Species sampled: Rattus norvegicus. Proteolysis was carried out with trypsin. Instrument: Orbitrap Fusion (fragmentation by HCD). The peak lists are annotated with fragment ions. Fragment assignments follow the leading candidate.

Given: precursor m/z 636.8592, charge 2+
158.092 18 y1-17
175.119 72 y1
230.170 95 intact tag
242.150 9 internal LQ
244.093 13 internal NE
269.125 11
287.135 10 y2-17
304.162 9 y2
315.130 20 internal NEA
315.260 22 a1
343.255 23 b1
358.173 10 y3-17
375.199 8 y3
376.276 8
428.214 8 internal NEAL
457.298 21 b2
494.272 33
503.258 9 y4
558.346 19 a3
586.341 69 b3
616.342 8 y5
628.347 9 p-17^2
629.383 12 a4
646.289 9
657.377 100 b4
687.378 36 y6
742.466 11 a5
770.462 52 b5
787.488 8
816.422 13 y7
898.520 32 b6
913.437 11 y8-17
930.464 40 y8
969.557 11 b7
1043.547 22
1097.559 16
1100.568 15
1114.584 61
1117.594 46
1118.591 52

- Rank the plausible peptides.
  - [+229.1629]-LNEALQAER	99%

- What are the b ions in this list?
  b1, b2, b3, b4, b5, b6 and b7.